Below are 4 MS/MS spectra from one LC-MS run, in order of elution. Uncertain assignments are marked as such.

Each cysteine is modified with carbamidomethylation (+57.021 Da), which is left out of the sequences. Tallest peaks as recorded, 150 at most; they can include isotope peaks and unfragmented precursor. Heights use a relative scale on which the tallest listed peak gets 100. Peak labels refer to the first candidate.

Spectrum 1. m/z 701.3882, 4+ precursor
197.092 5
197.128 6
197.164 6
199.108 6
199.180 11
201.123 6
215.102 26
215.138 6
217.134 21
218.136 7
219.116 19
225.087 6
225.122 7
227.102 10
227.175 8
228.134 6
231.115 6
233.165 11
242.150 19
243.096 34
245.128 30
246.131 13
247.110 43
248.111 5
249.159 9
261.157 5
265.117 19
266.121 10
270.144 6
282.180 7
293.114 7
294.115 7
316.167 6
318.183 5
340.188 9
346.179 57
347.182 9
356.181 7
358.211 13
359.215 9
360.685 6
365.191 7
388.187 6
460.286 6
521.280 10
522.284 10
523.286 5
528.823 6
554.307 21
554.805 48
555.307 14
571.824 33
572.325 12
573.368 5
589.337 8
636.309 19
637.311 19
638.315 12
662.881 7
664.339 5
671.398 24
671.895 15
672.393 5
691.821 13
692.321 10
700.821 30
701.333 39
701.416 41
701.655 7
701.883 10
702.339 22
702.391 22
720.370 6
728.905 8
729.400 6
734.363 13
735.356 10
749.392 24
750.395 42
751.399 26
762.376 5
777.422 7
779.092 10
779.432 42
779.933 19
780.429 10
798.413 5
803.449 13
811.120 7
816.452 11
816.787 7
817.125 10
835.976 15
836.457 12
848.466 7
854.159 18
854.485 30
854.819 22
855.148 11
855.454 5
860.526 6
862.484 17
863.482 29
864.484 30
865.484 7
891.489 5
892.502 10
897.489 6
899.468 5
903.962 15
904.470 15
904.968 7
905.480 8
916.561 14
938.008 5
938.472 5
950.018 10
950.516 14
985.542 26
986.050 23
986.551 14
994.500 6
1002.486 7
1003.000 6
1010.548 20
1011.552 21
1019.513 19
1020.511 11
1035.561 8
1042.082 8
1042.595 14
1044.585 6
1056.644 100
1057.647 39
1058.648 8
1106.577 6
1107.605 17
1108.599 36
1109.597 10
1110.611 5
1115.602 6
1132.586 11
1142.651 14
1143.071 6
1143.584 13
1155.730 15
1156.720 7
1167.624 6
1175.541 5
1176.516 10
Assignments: y4 460.286, y5 573.368, y11(2+) 671.398, y12(2+) 728.905, y13(2+) 779.432, y14(2+) 835.976, y15(2+) 892.502, y16(2+) 950.018, y17(2+) 985.542, y18(2+) 1042.082, y20(2+) 1167.624, y21(3+) 816.452, y22(3+) 854.159, b2 243.096, b3 356.181, b6 720.370, b6(2+) 360.685, b9 1019.513, b10 1132.586, b17(2+) 1002.486, b19(2+) 1115.602, y11-NH3(2+) 662.881, b2-H2O 225.087, b19-H2O(2+) 1106.577, a2 215.102, INH internal 365.191, y11(2+) 13C 671.895, y11(2+) 13C2 672.393, y12(2+) 13C 729.400, y13(2+) 13C 779.933, y13(2+) 13C2 780.429, y21(3+) 13C 816.787, y21(3+) 13C2 817.125, y16(2+) 13C 950.516, y17(2+) 13C 986.050, y17(2+) 13C2 986.551, b9 13C 1020.511
Proposed sequence: [Acetyl]-AEIINHLADLLTDQREEILLANKK
Chance of being right: 55%
Close rivals: none in contention

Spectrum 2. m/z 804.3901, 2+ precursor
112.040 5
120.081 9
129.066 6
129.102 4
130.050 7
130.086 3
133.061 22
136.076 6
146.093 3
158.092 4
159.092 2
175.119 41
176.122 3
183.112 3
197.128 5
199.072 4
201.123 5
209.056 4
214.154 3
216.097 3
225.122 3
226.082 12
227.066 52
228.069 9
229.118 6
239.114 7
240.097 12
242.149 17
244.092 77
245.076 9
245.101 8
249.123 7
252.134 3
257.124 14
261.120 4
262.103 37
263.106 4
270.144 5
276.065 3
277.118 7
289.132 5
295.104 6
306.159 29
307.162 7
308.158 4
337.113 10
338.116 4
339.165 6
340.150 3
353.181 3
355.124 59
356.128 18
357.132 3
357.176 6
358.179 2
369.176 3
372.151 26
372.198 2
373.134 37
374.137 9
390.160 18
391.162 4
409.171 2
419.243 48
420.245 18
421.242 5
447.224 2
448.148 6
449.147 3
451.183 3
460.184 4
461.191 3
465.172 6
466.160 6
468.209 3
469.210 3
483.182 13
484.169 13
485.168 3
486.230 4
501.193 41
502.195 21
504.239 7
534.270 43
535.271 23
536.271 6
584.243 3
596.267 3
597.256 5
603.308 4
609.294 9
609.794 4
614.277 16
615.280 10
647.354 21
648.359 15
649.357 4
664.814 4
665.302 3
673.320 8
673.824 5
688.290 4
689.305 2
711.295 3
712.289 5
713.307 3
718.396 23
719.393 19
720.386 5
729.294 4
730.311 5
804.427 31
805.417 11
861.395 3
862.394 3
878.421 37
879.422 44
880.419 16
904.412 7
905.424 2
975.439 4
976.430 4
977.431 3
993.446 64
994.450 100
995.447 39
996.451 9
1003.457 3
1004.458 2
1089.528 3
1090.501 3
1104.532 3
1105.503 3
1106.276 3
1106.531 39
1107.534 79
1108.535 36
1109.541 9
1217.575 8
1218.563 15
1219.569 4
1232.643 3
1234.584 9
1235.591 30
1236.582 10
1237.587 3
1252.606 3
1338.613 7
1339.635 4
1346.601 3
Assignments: y4 447.224, y6 603.308, y8 904.412, y12 1338.613, b2 270.144, b3 357.176, b4 504.239, b9 1104.532, b11 1218.563, y1-H2O 129.102, y1-NH3 130.086, b2-H2O 252.134, b3-H2O 339.165, b3-NH3 340.150, b4-H2O 486.230, a1 129.066, a2 242.149, imm F 120.081, imm W 159.092, b3 13C 358.179, b11 13C 1219.569
Proposed sequence: [Acetyl]-NISFTVWDVGGQDK
Chance of being right: 35%
Close rivals: none in contention

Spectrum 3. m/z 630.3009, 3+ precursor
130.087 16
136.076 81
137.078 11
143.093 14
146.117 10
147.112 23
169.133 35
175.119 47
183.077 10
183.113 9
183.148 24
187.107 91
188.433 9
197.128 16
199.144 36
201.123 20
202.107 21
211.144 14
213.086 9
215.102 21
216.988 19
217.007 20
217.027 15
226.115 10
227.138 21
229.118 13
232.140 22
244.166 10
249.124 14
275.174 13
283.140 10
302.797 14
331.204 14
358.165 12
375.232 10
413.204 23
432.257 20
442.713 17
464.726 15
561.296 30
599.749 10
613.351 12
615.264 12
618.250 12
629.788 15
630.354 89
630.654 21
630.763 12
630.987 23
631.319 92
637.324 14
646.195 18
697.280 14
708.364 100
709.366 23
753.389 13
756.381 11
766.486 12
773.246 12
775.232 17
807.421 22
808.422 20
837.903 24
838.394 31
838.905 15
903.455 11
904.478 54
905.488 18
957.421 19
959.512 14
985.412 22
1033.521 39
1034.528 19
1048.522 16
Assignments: y1 175.119, y2 232.140, y3 331.204, y4 432.257, y5 561.296, y6 708.364, y7 807.421, y8 904.478, y13(2+) 756.381, y14(2+) 837.903, b2 215.102, b6 773.246, b8 985.412, a2 187.107, VP-CO internal 169.133, TV-H2O internal 183.113, VP internal 197.128, TV internal 201.123, imm Y 136.076, imm Y 13C 137.078, y6 13C 709.366, y7 13C 808.422, y8 13C 905.488
Proposed sequence: DVYEDELVPVFETVGR and a sodium ion in place of a proton (+21.982 Da), position not fixed by the fragments
Chance of being right: 90%
Close rivals: none in contention

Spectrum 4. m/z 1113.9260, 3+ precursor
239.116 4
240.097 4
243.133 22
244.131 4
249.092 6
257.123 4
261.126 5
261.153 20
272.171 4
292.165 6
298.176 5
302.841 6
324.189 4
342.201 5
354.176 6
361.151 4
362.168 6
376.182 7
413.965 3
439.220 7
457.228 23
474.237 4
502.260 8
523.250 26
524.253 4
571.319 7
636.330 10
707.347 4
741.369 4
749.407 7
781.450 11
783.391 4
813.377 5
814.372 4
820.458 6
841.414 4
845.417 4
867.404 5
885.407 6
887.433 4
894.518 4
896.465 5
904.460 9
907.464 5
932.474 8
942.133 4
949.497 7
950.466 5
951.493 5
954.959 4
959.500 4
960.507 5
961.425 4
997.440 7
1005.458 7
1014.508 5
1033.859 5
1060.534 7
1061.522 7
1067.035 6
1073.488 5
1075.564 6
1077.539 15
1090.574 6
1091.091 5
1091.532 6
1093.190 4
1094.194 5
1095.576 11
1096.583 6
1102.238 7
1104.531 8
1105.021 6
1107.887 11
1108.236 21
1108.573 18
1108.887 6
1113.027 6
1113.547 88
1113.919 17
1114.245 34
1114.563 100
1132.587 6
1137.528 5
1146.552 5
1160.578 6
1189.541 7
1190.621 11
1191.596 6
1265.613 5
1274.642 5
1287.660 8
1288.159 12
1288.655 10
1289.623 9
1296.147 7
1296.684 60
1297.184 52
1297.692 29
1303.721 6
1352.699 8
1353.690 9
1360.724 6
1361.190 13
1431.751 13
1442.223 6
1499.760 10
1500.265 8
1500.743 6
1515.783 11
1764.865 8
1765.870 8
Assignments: y2 261.153, y3 376.182, y4 523.250, y5 636.330, y6 749.407, y7 820.458, y8 949.497, y9 1077.539, y10 1190.621, y11 1303.721, y12 1431.751, y18(2+) 1090.574, y22(2+) 1296.684, y23(2+) 1360.724, y25(2+) 1499.760, b2 243.133, b3 342.201, b4 457.228, b8 932.474, b10 1160.578, b13 1515.783, b18(2+) 1075.564, b22(2+) 1296.147, b23(2+) 1352.699, y2-NH3 244.131, y9-NH3 1060.534, y15-NH3(2+) 904.460, b3-H2O 324.189, b4-H2O 439.220, b18-NH3(2+) 1067.035, b22-NH3(2+) 1287.660, a10 1132.587, prec-NH3(3+) 1108.236, prec(3+) 1113.919, QQ internal 257.123, YK internal 292.165, PSL internal 298.176, y4 13C 524.253, prec-NH3(3+) 13C 1108.573, prec(3+) 13C 1114.245, b22-NH3(2+) 13C 1288.159, b22-NH3(2+) 13C2 1288.655, y22(2+) 13C 1297.184, y22(2+) 13C2 1297.692, y25(2+) 13C 1500.265
Proposed sequence: [Acetyl]-SIVDYKPSLDLLEQQHQLIQEALIFDNK
Chance of being right: 75%
Close rivals: none in contention

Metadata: Material from Mus musculus was analysed. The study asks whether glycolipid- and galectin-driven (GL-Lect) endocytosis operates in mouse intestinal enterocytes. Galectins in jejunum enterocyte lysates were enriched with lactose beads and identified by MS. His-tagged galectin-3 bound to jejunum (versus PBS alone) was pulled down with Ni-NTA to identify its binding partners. The sample: strain: C57BL/6; material: jejunum enterocytes. Digested with trypsin. Ion dissociation was performed by HCD.